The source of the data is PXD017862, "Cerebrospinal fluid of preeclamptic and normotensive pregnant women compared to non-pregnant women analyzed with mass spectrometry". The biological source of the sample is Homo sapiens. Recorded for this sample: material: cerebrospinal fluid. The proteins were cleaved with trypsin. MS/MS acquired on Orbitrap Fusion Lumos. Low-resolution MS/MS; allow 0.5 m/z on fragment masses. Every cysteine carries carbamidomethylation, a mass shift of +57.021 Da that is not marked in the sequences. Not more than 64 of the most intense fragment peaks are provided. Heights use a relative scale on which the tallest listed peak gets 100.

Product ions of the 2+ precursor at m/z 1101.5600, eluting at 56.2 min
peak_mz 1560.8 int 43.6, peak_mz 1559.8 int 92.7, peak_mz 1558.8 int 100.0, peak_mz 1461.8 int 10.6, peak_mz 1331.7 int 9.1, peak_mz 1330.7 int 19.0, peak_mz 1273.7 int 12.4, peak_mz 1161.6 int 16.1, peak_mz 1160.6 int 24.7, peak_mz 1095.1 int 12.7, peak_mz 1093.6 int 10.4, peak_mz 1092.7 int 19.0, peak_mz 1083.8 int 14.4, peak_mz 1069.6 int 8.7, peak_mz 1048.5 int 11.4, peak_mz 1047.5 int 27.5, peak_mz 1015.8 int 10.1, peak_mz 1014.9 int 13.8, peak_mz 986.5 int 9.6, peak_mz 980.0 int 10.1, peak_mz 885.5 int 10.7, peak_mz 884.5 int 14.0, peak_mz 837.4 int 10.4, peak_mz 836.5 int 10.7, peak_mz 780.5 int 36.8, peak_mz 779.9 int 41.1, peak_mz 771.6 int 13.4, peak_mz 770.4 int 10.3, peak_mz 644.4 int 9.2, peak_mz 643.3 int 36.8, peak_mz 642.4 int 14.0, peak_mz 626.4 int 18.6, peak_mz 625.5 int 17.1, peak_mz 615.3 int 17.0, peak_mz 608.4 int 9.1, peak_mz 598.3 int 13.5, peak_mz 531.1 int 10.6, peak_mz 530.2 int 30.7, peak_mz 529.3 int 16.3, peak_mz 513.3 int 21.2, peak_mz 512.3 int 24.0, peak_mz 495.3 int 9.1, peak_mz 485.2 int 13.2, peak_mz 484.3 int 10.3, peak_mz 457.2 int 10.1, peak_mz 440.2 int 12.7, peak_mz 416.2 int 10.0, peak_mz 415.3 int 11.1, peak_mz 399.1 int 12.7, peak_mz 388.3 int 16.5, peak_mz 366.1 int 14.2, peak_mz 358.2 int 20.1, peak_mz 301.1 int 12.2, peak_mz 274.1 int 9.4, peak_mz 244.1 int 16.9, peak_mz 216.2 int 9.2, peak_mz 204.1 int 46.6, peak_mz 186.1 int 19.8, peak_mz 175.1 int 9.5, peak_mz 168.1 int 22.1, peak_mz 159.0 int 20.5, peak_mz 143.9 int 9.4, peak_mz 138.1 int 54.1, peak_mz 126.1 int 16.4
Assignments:
175.1	y1 +R
1559.8	y12
780.5	y12^2
186.1	b2 +AN
358.2	b4 +GD
530.2	b6 +AT
643.3	b7 +L
1047.5	b10 +KFE
168.1	b2-H2O
512.3	b6-H2O
625.5	b7-H2O
626.4	b7-NH3
1273.7	b12-H2O
615.3	a7
771.6	y12-H2O^2 or b8
1092.7	precursor-H2O^2
531.1	b6+i
644.4	b7+i
1048.5	b10+i
1560.8	y12+i
Putative peptide: ANGDATLKFEPFVLHVQCR [98%]
PTMs: only the fixed ones
Formula: C98H152N28O28S
Error: +0.1 ppm
Share of listed intensity explained: 39%
Bond coverage: 6 of 18
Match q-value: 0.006
From protein: tRNA wybutosine-synthesizing protein 3 homolog (TYW3, Q6IPR3)
Protein positions: 92-110
Neutral mass: 2201.105 Da
Order not shown by the fragments: A1-N2, G3-D4, A5-T6, K8-E10, P11-C18